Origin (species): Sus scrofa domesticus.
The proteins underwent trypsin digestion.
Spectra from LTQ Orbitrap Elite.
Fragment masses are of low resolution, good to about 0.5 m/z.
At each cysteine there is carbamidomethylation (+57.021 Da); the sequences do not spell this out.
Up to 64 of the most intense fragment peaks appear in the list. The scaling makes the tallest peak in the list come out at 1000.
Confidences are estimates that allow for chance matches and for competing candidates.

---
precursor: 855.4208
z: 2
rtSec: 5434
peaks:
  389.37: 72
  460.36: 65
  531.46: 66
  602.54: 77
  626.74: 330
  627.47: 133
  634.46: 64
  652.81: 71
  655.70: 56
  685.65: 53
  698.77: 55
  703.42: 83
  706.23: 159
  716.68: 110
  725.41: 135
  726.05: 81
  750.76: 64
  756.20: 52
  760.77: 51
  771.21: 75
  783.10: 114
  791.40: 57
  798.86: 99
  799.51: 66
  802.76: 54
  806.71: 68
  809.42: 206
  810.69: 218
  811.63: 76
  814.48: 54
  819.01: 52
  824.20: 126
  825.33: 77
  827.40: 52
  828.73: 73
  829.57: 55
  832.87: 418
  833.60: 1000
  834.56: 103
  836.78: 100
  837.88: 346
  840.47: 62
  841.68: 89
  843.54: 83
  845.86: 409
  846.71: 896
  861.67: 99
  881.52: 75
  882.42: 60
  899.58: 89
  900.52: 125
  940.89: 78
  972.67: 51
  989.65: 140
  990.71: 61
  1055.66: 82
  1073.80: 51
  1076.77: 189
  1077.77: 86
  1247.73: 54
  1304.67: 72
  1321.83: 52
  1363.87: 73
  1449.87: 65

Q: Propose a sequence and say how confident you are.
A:
1) LFSDGNSQGTTAAAIEK (0.99)

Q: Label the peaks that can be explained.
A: y3 389.37; y4 460.36; y5 531.46; y6 602.54; b6 634.46; y7-18 685.65; y7 or b7-18 703.42; y15-18^2+ 716.68; y15^2+ 725.41; y16^2+ 798.86; y9-18 843.54; precursor-18^2+ 846.71; y9 861.67; y10-17 972.67; y10 989.65; y10 iso1 990.71; y11 1076.77; y11 iso1 1077.77; y13 1247.73; b14-17 1304.67; b14 1321.83; y15 1449.87

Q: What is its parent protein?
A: Collagen alpha-1(VI) chain (A0A480QX91), residues 1062 to 1078 (not unique: other genes encoding it, 6).

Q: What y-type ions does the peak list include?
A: y3, y4, y5, y6, y9, y10, y11, y13, y15 and y16.